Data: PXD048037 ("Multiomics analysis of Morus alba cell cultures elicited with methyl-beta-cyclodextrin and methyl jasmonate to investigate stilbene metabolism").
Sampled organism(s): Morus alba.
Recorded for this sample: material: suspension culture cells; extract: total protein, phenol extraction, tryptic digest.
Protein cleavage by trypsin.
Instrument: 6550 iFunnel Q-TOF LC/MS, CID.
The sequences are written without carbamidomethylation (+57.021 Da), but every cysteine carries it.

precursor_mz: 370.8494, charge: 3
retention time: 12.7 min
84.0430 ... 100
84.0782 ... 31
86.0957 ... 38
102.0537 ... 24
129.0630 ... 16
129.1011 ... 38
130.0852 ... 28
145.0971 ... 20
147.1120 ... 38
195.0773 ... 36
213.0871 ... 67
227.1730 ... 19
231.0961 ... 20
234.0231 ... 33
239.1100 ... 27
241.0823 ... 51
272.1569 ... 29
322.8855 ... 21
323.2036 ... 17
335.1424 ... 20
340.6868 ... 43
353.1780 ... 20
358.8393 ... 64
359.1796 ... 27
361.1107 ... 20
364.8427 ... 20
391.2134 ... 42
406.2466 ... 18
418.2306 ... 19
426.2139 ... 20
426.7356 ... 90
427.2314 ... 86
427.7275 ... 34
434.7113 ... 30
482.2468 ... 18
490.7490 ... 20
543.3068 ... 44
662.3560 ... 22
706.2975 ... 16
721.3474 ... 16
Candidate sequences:
* EEATHPDALK 90%
PTMs: none
Elemental formula: C47H75N13O18
Precursor error: -8.0 ppm
Explained intensity: 48%
Backbone bonds with an ion: 5 of 9
Protein: Aquaporin TIP1-1 (L484_022578, W9RIV2)
Protein positions: 12-21
Explained peaks:
84.0430 ... 100 imm. E-H2O
84.0782 ... 31 ?
86.0957 ... 38 imm. L/I
102.0537 ... 24 a1
129.0630 ... 16 ?
129.1011 ... 38 y1-H2O
130.0852 ... 28 y1-NH3
145.0971 ... 20 ?
147.1120 ... 38 y1
195.0773 ... 36 ?
213.0871 ... 67 ?
227.1730 ... 19 ?
231.0961 ... 20 a2
234.0231 ... 33 ?
239.1100 ... 27 ?
241.0823 ... 51 b2-H2O
272.1569 ... 29 y5^2
322.8855 ... 21 ?
323.2036 ... 17 ?
335.1424 ... 20 ?
340.6868 ... 43 y6^2
353.1780 ... 20 ?
358.8393 ... 64 ?
359.1796 ... 27 ?
361.1107 ... 20 ?
364.8427 ... 20 prec-H2O^3
391.2134 ... 42 y7^2
406.2466 ... 18 ?
418.2306 ... 19 ?
426.2139 ... 20 ?
426.7356 ... 90 y8^2
427.2314 ... 86 ?
427.7275 ... 34 ?
434.7113 ... 30 ?
482.2468 ... 18 y9-H2O^2
490.7490 ... 20 ?
543.3068 ... 44 y5
662.3560 ... 22 y6-H2O
706.2975 ... 16 ?
721.3474 ... 16 ?